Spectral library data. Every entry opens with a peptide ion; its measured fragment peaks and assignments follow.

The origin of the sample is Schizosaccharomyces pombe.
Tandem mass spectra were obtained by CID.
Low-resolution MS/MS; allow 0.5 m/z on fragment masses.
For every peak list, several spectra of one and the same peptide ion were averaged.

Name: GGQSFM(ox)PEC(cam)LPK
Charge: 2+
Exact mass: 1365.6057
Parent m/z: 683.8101
m/z,intensidade,atribuição
743.40,100.0,y6
675.00,85.2,precursor-H2O 2+
890.40,52.9,y7
674.20,40.5,
744.50,26.8,y6 iso1
624.30,25.7,b6
1124.40,25.7,y9
438.20,24.2,
1123.40,22.6,b10
665.50,20.8,
606.20,20.6,b6-H2O
666.20,19.0,
1037.40,15.6,y8
414.20,15.4,
648.20,14.2,
429.10,13.8,
891.30,13.5,y7 iso1
652.20,13.2,
607.30,9.5,b6-H2O iso1
1010.30,9.2,b9
244.10,8.9,y2
1105.40,8.8,b10-H2O
672.20,8.5,
617.90,7.9,
1125.50,7.9,y9 iso1
1038.50,7.7,y8 iso1
560.40,7.5,
1106.30,7.4,
625.30,7.1,b6 iso1
517.30,7.1,y4
477.20,6.9,b5
640.40,6.7,
341.20,6.7,
649.40,6.6,
589.10,6.5,
442.20,6.1,
667.30,5.8,
626.50,5.5,
850.30,5.5,b8
410.20,5.2,
357.30,4.8,y3
471.30,4.8,
646.40,4.7,
257.20,4.7,
459.30,4.7,
657.10,4.7,
992.40,4.5,b9-H2O
668.10,4.4,
634.60,4.4,
661.30,4.2,
643.00,3.9,
638.40,3.8,
1011.40,3.6,b9 iso1
364.20,3.5,
609.80,3.4,
355.10,3.3,
647.30,3.3,
653.50,3.3,
826.50,3.1,
993.40,3.1,
639.20,3.1,
583.30,3.0,
578.60,2.9,
975.10,2.8,
Confidence: almost certain, 99%

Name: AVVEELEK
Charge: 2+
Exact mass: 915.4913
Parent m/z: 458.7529
m/z,intensidade,atribuição
746.30,100.0,y6
647.30,21.1,y5
373.80,15.4,y6 2+
171.00,12.7,b2
747.30,10.5,y6 iso1
143.00,6.9,a2
518.20,3.7,y4
770.20,3.5,b7
225.00,2.3,
648.40,2.0,y5 iso1
270.00,1.7,
423.30,1.6,
528.50,1.4,
276.20,1.3,y2
641.40,1.3,b6
728.50,1.1,
574.70,1.1,
389.40,1.1,
Confidence: almost certain, 99%

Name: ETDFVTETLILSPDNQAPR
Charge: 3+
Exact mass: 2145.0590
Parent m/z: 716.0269
m/z,intensidade,atribuição
797.40,100.0,y7
778.10,86.5,y14 2+
884.40,71.0,y8
675.50,54.6,b12 2+
704.10,47.0,
442.80,47.0,y8 2+
574.20,45.4,b5-H2O
827.60,40.3,y15 2+
631.90,34.8,b11 2+
399.40,30.9,y7 2+
769.20,30.0,
698.30,25.9,
680.50,24.8,
798.40,23.7,y7 iso1
1149.40,22.9,b10
575.30,22.3,
475.20,21.6,b4-H2O
681.00,20.5,
706.50,20.0,
1262.50,18.5,b11
885.50,18.3,y8 iso1
768.80,17.7,
666.50,17.4,b12-H2O 2+
997.50,17.1,y9
818.70,15.4,
689.60,15.1,
707.50,14.8,
938.20,14.5,b17 2+
694.80,14.4,
1244.50,13.8,
1131.50,13.1,b10-H2O
499.50,12.8,y9 2+
272.20,12.5,y2
705.00,11.9,
671.40,11.8,
662.90,11.7,y12 2+
343.30,11.6,y3
674.70,11.6,
758.50,11.3,
697.40,11.2,
1036.40,11.2,b9
700.30,11.1,y6
556.00,11.0,y10 2+
622.90,10.9,b11-H2O 2+
902.60,10.1,b16 2+
657.40,9.8,
868.80,9.7,
1150.40,9.3,b10 iso1
828.50,9.2,
1263.60,8.8,b11 iso1
613.20,8.7,
592.30,8.2,b5
632.50,7.7,
546.30,7.6,
779.20,7.6,
1018.40,7.4,b9-H2O
685.00,7.2,
585.40,7.2,y5
929.40,7.1,
1245.50,6.8,
655.30,6.8,
693.30,6.8,b6
1349.50,6.5,
819.50,6.5,
Confidence: almost certain, 99%

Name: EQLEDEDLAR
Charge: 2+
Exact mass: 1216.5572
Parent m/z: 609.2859
m/z,intensidade,atribuição
718.30,100.0,y6
591.30,59.0,
847.60,55.3,y7
600.10,51.4,precursor-H2O 2+
474.30,35.5,y4
1025.30,28.4,
960.40,27.9,y8
353.10,27.7,
482.20,27.6,b4-H2O
601.00,25.3,
582.20,23.7,
246.20,22.5,y2
726.20,21.4,
573.50,21.3,
583.00,20.7,
954.20,20.5,
597.20,19.4,b5-H2O
480.70,19.3,y8 2+
359.30,17.8,y3
841.10,16.4,
719.40,15.5,y6 iso1
590.50,12.8,
734.40,11.3,
829.40,11.1,y7-H2O
700.50,10.7,
585.40,10.5,
240.00,10.2,
555.60,10.0,
243.10,10.0,
465.30,9.5,
593.90,9.2,
917.50,9.1,
955.40,9.1,
584.30,9.0,
587.40,8.9,
574.10,8.9,
603.20,8.7,y5
592.30,8.4,
572.00,7.9,
974.50,7.7,
175.30,7.7,y1
558.80,7.3,
578.50,7.2,
495.30,7.1,
586.40,7.0,
1026.50,6.7,
547.20,6.5,
848.40,6.3,y7 iso1
552.90,6.3,
556.80,6.2,
483.20,6.1,
325.20,5.9,
567.60,5.8,
496.30,5.7,
358.10,5.6,
961.60,5.6,y8 iso1
516.20,5.5,
842.30,5.2,
261.40,4.9,
563.10,4.7,
471.90,4.7,
598.60,4.6,
564.40,4.6,
766.10,4.3,
Confidence: almost certain, 99%